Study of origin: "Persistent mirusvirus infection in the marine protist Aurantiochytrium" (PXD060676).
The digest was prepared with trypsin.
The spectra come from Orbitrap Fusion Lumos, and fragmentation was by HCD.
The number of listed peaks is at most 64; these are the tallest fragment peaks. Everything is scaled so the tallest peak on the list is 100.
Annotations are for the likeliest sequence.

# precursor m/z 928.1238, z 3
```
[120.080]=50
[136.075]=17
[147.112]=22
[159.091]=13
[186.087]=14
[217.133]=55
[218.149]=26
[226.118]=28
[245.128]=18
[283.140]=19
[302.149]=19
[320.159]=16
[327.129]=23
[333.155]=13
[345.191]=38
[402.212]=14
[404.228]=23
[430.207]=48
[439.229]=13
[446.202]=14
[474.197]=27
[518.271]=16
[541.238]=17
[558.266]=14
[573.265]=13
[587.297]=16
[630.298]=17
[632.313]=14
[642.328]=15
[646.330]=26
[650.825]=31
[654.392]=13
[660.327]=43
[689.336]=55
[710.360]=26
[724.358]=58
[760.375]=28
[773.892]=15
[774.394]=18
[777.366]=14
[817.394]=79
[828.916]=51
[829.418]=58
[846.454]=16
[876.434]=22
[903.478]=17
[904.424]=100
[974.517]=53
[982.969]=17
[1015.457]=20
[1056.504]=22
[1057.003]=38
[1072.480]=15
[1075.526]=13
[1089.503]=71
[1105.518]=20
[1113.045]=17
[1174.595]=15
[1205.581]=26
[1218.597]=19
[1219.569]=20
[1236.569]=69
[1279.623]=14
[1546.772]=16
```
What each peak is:
imm(F) 120.080
y1 147.112
imm(W) 159.091
internal GQ 186.087
internal PF-CO 217.133
y2 218.149
b3 226.118
internal PF 245.128
internal GPF 302.149
internal PDN 327.129
internal FGQ 333.155
a5 402.212
y3 404.228
b5 430.207
internal PDNF 474.197
y4 518.271
b6-NH3 541.238
b6 558.266
internal PDNFV 573.265
y5 632.313
b12++ 650.825
y6 689.336
b13++ 724.358
y7 760.375
b14++ 773.892
b14++ iso1 774.394
y8 817.394
y9 904.424
b9 974.517
y18++ 982.969
y10-NH3 1015.457
y19++ 1056.504
y19++ iso1 1057.003
y11-NH3 1072.480
y11 1089.503
y20++ 1113.045
y22++ 1205.581
y12 1236.569
b14 1546.772
Match: AGPFGQIFRPDNFVFGQSGAGNNWAK (confidence 0.99)
Molecular formula: C128H180N36O35; Precursor error: +3.0 ppm; Share of listed intensity explained: 69%; Backbone bonds with an ion: 20 of 25; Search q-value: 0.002; Order not shown by the fragments: A1-P3, P10-N12, G16-Q17